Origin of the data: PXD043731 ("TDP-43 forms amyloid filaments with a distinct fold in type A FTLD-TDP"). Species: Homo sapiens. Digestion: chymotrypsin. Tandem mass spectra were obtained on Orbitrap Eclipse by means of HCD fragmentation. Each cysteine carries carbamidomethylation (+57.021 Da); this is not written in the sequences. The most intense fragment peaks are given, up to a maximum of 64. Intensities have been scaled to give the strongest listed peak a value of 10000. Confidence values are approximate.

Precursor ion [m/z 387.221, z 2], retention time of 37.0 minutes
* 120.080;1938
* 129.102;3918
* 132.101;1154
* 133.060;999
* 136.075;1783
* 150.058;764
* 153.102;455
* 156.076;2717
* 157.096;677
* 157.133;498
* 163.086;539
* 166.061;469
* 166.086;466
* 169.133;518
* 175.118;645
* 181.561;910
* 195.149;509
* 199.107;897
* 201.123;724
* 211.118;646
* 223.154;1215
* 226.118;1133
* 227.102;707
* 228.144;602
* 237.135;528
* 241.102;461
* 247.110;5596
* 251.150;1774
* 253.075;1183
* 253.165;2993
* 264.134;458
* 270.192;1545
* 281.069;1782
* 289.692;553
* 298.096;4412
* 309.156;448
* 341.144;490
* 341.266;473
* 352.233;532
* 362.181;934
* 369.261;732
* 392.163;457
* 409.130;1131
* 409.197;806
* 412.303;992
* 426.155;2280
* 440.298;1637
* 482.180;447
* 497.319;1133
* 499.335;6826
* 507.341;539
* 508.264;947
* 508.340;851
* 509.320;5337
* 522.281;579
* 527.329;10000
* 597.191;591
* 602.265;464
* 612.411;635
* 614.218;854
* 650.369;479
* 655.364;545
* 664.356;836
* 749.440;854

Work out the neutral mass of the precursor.
772.427 Da, found by subtracting 1.00728 from the m/z and multiplying the difference by 2.

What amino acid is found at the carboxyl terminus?
M (methionine).

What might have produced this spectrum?
LRVASPM 98%

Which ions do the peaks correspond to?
{"y1": 150.058, "y2": 247.110, "b2": 270.192, "b3": 369.261, "b4": 440.298, "b5": 527.329, "b2-17": 253.165, "b3-17": 352.233, "b5-18": 509.320, "a3": 341.266, "a4": 412.303, "a5": 499.335}

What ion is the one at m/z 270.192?
The signal at m/z 270.192 is annotated b2: the first 2 residues (LR), charge 1+.